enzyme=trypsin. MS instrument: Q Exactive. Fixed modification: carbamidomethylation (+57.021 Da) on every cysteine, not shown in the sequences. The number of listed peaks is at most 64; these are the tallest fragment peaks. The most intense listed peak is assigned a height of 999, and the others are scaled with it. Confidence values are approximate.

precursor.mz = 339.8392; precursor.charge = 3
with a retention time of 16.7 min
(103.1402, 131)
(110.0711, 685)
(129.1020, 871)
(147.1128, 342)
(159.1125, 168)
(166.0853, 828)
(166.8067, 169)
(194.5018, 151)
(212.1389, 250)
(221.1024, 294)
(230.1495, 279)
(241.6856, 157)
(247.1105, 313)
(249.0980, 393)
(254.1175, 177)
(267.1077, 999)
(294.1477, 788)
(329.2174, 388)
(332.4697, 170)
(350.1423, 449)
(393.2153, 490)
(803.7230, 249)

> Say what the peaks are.
147.1128 [y(1)+], 294.1477 [y(2)+], 393.2153 [y(3)+], 267.1077 [b(2)+], 129.1020 [y(1)-H2O+], 230.1495 [y(2)-CH4SO+], 329.2174 [y(3)-CH4SO+], 249.0980 [b(2)-H2O+], 350.1423 [b(3)-H2O+], 247.1105 [VM[Oxidation] internal], 110.0711 [imm(H)]

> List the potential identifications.
EHTASVVM[Oxidation]K - 0.99

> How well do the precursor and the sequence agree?
The calculated m/z comes out at 339.8393, for an error of -0.3 ppm.

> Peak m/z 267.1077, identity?
m/z 267.1077 represents b(2)+, namely the first 2 residues (EH), charge 1+.

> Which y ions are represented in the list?
y1, y2 and y3.